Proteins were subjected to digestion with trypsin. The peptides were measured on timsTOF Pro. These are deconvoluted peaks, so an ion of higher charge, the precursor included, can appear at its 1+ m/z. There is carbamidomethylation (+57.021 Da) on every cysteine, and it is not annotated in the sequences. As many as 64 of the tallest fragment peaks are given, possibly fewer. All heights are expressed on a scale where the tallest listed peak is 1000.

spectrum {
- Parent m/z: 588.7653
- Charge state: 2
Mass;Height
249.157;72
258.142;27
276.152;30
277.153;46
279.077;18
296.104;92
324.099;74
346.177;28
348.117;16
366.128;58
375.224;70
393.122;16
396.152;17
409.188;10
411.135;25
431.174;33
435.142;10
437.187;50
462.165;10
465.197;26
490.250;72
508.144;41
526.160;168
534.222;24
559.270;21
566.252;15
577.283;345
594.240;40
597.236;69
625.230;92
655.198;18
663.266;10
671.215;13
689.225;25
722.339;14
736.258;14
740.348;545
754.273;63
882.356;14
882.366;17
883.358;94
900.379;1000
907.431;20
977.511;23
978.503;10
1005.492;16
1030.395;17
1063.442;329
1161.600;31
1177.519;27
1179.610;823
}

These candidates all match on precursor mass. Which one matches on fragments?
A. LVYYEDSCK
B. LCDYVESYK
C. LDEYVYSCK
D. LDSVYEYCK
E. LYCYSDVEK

Answer E: LYCYSDVEK. A count of matched b and y ions gives 1 for A, 1 for B, 1 for C, 1 for D and 9 for E.

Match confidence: confident
What each peak is: 276.152 is y2, 375.224 is y3, 490.250 is y4, 577.283 is y5, 740.348 is y6, 900.379 is y7, 1063.442 is y8, 277.153 is b2, 437.187 is b3, 258.142 is y2-18, 559.270 is y5-18, 722.339 is y6-18, 882.366 is y7-18, 883.358 is b7-18, 249.157 is a2, 409.188 is a3, 296.104 is internal YC-28, 324.099 is internal YC, 348.117 is internal YSD-18, 366.128 is internal YSD, 393.122 is internal CYS-18, 411.135 is internal CYS, 465.197 is internal YSDV, 526.160 is internal CYSD